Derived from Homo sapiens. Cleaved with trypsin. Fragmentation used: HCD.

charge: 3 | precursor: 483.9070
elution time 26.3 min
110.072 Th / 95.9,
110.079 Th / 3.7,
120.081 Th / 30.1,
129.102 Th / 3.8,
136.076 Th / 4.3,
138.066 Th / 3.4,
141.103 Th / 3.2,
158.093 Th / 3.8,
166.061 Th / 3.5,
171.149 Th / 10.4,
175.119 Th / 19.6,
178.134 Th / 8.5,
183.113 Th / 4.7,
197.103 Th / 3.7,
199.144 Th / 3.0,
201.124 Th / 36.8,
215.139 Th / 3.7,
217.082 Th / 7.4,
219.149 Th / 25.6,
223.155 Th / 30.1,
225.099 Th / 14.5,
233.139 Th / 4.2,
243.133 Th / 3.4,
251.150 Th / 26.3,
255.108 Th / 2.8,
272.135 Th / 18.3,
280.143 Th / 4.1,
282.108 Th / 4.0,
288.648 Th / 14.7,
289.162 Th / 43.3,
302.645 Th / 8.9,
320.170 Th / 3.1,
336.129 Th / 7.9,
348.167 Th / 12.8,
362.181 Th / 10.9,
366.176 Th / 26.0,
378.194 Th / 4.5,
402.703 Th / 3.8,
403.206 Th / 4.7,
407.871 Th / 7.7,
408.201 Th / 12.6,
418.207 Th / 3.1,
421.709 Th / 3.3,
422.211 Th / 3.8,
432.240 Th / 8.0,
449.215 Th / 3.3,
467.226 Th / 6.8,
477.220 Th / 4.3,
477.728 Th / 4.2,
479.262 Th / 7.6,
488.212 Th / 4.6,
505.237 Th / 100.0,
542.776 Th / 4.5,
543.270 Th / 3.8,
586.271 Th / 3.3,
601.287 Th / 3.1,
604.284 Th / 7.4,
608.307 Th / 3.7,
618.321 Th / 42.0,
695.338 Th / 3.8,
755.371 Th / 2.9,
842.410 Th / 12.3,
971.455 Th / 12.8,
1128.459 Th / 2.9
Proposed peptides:
* DLHIQ[Deamidated]SHISENR 0.99
Formula: C60H96N20O22
Error: -1.1 ppm
Intensity explained: 72%
Backbone bonds with an ion: 10 of 11
Source protein: Guanine deaminase (GDA, Q9Y2T3)
Protein's organism: Homo sapiens
Order not shown by the fragments: D1-L2
Fragment assignments:
- y1+, 175.119
- y2+, 289.162
- y3+, 418.207
- y4+, 505.237
- y5+, 618.321
- y6+, 755.371
- y6++, 378.194
- y7+, 842.410
- y7++, 421.709
- y8+, 971.455
- y9++, 542.776
- y9+++, 362.181
- y10+++, 407.871
- b3+, 366.176
- b4+, 479.262
- b5+, 608.307
- b6+, 695.338
- y1-NH3+, 158.093
- y2-NH3+, 272.135
- y4-NH3+, 488.212
- y5-NH3+, 601.287
- y8-H2O++, 477.220
- a2+, 201.124
- internal SH-CO, 197.103
- internal IQ[Deamidated]-CO, 215.139
- internal Q[Deamidated]S, 217.082
- internal LH-CO, 223.155
- internal SH, 225.099
- internal IQ[Deamidated], 243.133
- internal LH, 251.150
- internal HIQ[Deamidated]S, 467.226
- immonium H, 110.072